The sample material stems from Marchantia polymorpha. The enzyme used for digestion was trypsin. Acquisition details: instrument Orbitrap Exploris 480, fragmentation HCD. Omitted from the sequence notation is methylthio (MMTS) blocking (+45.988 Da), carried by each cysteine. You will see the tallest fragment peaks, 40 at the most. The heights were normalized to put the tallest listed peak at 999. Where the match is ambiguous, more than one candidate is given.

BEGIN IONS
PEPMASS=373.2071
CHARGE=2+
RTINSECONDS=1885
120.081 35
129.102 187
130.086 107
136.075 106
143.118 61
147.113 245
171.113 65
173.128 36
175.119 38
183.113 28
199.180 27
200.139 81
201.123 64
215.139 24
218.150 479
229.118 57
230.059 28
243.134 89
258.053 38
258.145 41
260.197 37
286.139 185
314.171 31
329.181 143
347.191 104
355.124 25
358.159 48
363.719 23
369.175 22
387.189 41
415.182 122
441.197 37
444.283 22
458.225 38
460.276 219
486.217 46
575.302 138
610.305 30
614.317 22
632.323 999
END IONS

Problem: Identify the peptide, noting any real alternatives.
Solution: IGDLEAK
Confidence in the match: high

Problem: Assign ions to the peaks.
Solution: y(1)+ = 147.113, y(2)+ = 218.150, y(3)+ = 347.191, y(4)+ = 460.276, y(5)+ = 575.302, y(6)+ = 632.323, b(2)+ = 171.113, b(3)+ = 286.139, y(1)-H2O+ = 129.102, y(1)-NH3+ = 130.086, y(2)-H2O+ = 200.139, y(2)-NH3+ = 201.123, y(3)-H2O+ = 329.181, y(6)-H2O+ = 614.317, a(2)+ = 143.118, a(3)+ = 258.145, internal LE-CO = 215.139, internal DL = 229.118, internal LE = 243.134, internal LEA = 314.171, internal DLE = 358.159, internal GDLE = 415.182